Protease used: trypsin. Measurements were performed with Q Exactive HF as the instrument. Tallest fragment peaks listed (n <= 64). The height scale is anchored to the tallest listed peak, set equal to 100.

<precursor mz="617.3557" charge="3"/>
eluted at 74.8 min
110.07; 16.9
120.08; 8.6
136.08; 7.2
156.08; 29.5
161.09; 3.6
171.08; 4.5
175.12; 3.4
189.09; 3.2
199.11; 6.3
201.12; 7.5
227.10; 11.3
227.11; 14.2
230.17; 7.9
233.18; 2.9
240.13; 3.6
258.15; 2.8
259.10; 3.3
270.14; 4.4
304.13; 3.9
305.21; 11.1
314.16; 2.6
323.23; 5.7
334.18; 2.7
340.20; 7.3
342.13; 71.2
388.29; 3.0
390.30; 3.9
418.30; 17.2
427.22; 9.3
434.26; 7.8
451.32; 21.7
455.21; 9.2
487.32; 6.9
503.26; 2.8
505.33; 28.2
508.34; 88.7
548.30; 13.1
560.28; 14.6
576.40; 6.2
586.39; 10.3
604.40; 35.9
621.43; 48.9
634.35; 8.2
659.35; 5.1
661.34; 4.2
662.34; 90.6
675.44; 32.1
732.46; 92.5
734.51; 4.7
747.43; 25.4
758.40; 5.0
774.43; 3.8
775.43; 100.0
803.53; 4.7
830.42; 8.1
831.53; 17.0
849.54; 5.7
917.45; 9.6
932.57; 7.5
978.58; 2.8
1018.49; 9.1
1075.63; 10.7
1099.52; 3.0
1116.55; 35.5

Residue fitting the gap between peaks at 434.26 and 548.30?
That is a gap of 114.04, so it matches asparagine (N) (residue mass 114.04).

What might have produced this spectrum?
[TMTpro]-ENNLPEDILGK[TMTpro] (secure, 99%)

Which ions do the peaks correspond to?
- PE-CO internal, 199.11
- PE internal, 227.10
- tag ion, 305.21
- PED internal, 342.13
- b1, 434.26
- y1, 451.32
- LPED internal, 455.21
- y2, 508.34
- b2, 548.30
- y3-NH3, 604.40
- y3, 621.43
- a3, 634.35
- b3, 662.34
- y4, 734.51
- a4, 747.43
- b4-NH3, 758.40
- b4, 775.43
- y5-H2O, 831.53
- y5, 849.54
- y6, 978.58
- y7, 1075.63
- b7-NH3, 1099.52
- b7, 1116.55

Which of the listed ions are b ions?
b1, b2, b3, b4 and b7.

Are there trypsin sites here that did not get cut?
No, none.

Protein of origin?
Disks large-associated protein 1 (Dlgap1, P97836), residues 835 to 845.

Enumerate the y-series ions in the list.
y1, y2, y3, y4, y5, y6 and y7.